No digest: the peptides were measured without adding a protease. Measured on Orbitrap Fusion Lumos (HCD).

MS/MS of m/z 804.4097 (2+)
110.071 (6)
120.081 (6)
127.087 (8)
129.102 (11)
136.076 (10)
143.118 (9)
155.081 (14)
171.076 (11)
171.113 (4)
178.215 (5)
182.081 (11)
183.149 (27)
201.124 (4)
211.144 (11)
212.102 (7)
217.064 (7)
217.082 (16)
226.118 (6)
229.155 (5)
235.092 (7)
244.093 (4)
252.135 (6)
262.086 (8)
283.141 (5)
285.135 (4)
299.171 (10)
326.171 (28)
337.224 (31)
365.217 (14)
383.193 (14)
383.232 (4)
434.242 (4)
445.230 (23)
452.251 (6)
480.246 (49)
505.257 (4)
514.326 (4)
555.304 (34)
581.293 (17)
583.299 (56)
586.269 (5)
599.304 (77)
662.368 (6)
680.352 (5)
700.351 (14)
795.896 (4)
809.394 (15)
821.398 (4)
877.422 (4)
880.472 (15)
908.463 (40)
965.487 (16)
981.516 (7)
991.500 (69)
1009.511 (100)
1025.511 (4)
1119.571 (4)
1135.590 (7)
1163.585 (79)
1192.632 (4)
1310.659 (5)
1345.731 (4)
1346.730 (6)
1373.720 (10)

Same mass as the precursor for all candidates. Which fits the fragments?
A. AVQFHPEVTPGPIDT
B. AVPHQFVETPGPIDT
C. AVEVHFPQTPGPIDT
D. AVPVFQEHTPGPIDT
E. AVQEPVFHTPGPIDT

AVQFHPEVTPGPIDT, listed as A. The b and y ions that match come to 15 for A, 11 for B, 10 for C, 10 for D and 11 for E.

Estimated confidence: 99%
Fragment annotation: 110.071 imm H, 120.081 imm F, 127.087 PG-CO internal, 143.118 a2, 155.081 PG internal, 171.113 b2, 183.149 PI-CO internal, 201.124 VT internal, 211.144 PI internal, 217.082 y2-H2O, 235.092 y2, 252.135 PGP internal, 285.135 FH internal, 299.171 b3, 326.171 PEV internal, 365.217 PGPI internal, 383.193 GPID internal, 445.230 y4, 480.246 PGPID internal, 505.257 b9²⁺, 555.304 a5, 581.293 y6-H2O, 583.299 b5, 599.304 y6, 680.352 b6, 700.351 y7, 795.896 precursor-NH3²⁺, 809.394 b7, 880.472 a8, 908.463 b8, 981.516 a9, 991.500 b9-H2O, 1009.511 b9, 1025.511 y10, 1135.590 a11, 1163.585 b11, 1345.731 a13, 1346.730 a13 13C, 1373.720 b13